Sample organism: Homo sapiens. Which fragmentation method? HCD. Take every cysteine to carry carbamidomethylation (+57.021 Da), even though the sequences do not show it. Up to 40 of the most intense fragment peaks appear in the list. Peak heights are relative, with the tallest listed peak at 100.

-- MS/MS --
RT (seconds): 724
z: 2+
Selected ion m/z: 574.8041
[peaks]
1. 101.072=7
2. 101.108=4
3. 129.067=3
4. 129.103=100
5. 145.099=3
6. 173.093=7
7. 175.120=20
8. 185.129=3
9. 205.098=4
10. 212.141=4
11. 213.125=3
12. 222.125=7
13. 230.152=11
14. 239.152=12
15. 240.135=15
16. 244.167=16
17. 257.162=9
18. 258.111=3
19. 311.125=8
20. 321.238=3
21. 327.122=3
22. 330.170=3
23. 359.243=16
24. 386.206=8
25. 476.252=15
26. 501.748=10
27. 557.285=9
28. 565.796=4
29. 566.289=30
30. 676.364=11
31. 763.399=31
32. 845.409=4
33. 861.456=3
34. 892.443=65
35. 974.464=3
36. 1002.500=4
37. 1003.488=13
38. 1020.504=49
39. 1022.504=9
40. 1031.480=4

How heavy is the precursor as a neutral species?
1147.594 Da [(m/z − 1.00728) × 2].

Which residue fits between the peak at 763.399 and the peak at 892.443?
Spacing 129.044 -> glutamate (E), residue mass 129.043.

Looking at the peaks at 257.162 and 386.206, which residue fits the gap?
Taking the difference yields 129.044, in agreement with glutamate (E), residue mass 129.043.

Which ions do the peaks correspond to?
175.120  y1
476.252  y4
676.364  y6
763.399  y7
892.443  y8
1020.504  y9
257.162  b2
386.206  b3
330.170  y6-NH3²⁺
1002.500  y9-H2O
1003.488  y9-NH3
501.748  y9-H2O²⁺
239.152  b2-H2O
240.135  b2-NH3
101.108  a1
565.796  prec-H2O²⁺
566.289  prec-NH3²⁺
145.099  int(AT-CO)
173.093  int(AT)
258.111  int(QE)
101.072  imm. Q

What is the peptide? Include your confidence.
#1 KQESTVATER (confident, 99%)

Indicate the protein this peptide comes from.
Pinin (PNN, Q9H307), residues 157 to 166.